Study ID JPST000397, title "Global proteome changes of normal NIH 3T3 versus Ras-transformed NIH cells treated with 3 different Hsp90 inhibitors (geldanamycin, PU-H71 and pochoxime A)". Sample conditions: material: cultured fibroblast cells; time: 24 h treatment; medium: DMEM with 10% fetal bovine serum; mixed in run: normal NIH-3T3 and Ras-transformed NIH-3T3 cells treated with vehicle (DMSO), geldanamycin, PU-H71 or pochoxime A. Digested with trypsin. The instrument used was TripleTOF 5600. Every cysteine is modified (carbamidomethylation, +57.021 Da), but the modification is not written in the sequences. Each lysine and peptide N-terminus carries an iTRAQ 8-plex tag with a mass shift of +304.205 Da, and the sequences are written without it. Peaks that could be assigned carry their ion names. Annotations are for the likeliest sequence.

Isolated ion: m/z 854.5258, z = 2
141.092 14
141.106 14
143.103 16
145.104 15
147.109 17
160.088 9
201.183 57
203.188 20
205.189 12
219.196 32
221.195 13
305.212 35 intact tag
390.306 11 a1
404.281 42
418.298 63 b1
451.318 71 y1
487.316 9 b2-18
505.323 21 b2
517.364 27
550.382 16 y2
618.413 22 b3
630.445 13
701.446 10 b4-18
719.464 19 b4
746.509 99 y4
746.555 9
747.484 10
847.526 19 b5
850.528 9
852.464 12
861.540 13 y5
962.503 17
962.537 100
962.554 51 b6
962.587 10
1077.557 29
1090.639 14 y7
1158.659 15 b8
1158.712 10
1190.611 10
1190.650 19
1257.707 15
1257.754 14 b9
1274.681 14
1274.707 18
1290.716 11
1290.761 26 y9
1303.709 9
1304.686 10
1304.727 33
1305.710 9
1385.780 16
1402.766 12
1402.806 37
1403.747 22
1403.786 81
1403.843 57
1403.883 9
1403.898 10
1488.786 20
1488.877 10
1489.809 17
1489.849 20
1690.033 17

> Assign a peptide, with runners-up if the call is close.
LSLTQDPVVK
Match confidence: 0.99

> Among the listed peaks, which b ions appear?
b1, b2, b3, b4, b5, b6, b8 and b9.